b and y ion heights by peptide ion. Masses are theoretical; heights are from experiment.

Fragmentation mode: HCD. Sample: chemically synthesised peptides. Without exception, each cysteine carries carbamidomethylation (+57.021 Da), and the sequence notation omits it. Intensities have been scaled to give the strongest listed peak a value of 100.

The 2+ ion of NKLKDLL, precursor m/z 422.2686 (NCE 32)
132.1019 100 y1
243.1452 20 b2
245.1860 13 y2
300.1792 12 b5^2
356.2292 36 b3
365.2471 21 y6^2
484.3242 4 b4
488.3079 39 y4
599.3511 19 b5
601.3920 54 y5
712.4352 13 b6
729.4869 15 y6

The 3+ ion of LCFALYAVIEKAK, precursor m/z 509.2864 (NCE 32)
147.1128 9 y1
218.1499 12 y2
274.1220 33 b2
294.6894 7 y5^2
344.2236 10 y6^2
346.2449 22 y3
379.7422 6 y7^2
421.1904 9 b3
461.2738 13 y8^2
475.2875 48 y4
492.2275 35 b4
517.8159 10 y9^2
553.3344 13 y10^2
588.3715 100 y5
605.3116 23 b5
626.8687 26 y11^2
687.4399 63 y6
706.8840 17 y12^2
758.4771 71 y7
768.3749 15 b6
839.4120 10 b7
921.5404 57 y8
1034.6245 23 y9
1105.6616 16 y10

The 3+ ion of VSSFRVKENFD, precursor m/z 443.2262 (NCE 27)
134.0448 2 y1
187.1077 4 b2
281.1132 3 y2
527.7695 2 y8^2
571.2855 27 y9^2
577.3093 2 b5
614.8015 100 y10^2

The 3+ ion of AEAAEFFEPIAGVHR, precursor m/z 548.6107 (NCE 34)
175.1190 18 y1
201.0870 100 b2
234.6375 2 y4^2
270.1561 6 y5^2
272.1241 55 b3
312.1779 10 y2
326.6981 1 y6^2
343.1612 6 b4
375.2245 34 y7^2
411.2463 3 y3
439.7458 1 y8^2
468.2677 19 y4
472.2038 3 b5
513.2800 1 y9^2
539.3049 36 y5
586.8142 2 y10^2
619.2722 3 b6
652.3889 8 y6
749.4417 62 y7
766.3406 1 b7
878.4843 14 y8
895.3832 1 b8
1025.5527 11 y9
1172.6211 4 y10

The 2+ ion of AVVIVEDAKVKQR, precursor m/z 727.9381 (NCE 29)
171.1128 38 b2
175.1190 21 y1
270.1812 100 b3
303.1775 12 y2
383.2653 58 b4
431.2725 25 y3
482.3337 12 b5
487.2749 12 y8^2
530.3409 17 y4
536.8091 33 y9^2
593.3511 67 y10^2
611.3763 4 b6
642.8853 92 y11^2
658.4359 17 y5
692.4196 8 y12^2
726.4033 8 b7
729.4730 33 y6
844.4999 38 y7
973.5425 96 y8
1024.6038 12 b10
1072.6110 88 y9
1185.6949 46 y10
1284.7634 17 y11

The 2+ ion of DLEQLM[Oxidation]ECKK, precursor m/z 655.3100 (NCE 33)
147.1128 25 y1
229.1183 100 b2
275.2078 15 y2
358.1609 39 b3
412.7039 4 y6^2
435.2384 30 y3
476.7332 15 y7^2
486.2195 24 b4
541.2545 47 y8^2
564.2810 27 y4
597.7965 23 y9^2
599.3035 11 b5
711.3164 50 y5
746.3389 3 b6
824.4005 50 y6
875.3815 2 b7
952.4590 34 y7
1081.5016 31 y8

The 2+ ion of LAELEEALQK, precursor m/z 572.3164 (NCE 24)
147.1128 20 y1
185.1284 88 b2
275.1714 12 y2
314.1711 61 b3
359.1925 2 y6^2
388.2554 9 y3
427.2551 17 b4
459.2926 16 y4
480.2558 18 y8^2
515.7744 7 y9^2
556.2977 8 b5
588.3351 31 y5
685.3403 6 b6
717.3777 78 y6
756.3774 9 b7
830.4618 70 y7
869.4615 7 b8
959.5044 100 y8
997.5201 7 b9
1030.5415 40 y9

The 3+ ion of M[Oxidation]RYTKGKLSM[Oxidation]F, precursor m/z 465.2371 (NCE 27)
166.0863 93 y1
313.1216 14 y2
348.6785 14 b5^2
441.2367 14 b7^2
467.2071 7 b3
497.7787 21 b8^2
541.2948 36 b9^2
568.2548 64 b4
614.8125 100 b10^2
696.3497 7 b5
698.3542 64 y6
826.4492 7 y7